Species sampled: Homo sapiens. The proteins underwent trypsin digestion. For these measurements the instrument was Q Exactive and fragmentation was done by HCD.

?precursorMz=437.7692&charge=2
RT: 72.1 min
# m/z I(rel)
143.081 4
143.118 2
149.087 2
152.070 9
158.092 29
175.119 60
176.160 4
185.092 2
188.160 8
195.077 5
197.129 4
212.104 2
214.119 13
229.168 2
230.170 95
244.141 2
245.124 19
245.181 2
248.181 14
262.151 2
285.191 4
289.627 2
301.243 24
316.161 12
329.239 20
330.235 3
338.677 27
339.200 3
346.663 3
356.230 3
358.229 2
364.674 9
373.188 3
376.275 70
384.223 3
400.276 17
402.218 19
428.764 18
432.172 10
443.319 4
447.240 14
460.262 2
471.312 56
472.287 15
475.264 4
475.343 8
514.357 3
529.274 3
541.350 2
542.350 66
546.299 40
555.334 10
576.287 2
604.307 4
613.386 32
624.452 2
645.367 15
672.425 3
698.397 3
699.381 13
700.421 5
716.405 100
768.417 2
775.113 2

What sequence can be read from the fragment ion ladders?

The uncharged mass of the precursor at m/z 437.7692 (2+) is 873.524 Da.

From a start of water plus a proton (19.018), the y ions read from the C-terminal end:
y1 175.119: +156.101 = R
y2 262.151: +87.032 = S
y(n) 475.264: +213.113 = possibly G + R, or N + V (order not shown)
y(n) 546.299: +71.035 = A
What remains between the final y ion and the whole peptide (MH+)? 328.23 = V with the terminal +229.16

b fragments, read from the N-terminus, starting with one proton (1.007):
b1 329.239: +328.232 = V with the terminal +229.16
b2 400.276: +71.037 = A
b3 471.312: +71.036 = A
b4 542.350: +71.038 = A
b5 613.386: +71.036 = A
b6 700.421: +87.035 = S
End of the b ladder to MH+ - H2O: 156.10 = R

Assigned peptide [TMT6plex]-VAAAASR, theoretical mass 873.524 Da.

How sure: 0.99
Peaks accounted for:
143.081,int. AA
158.092,y1-NH3
175.119,y1
214.119,int. AAA
230.170,intact tag
244.141,y2-H2O
245.124,y2-NH3
262.151,y2
301.243,a1
316.161,y3-NH3
329.239,b1
400.276,b2
428.764,precursor-H2O^2
443.319,a3
471.312,b3
475.264,y5
514.357,a4
529.274,y6-NH3
542.350,b4
546.299,y6
613.386,b5
672.425,a6
700.421,b6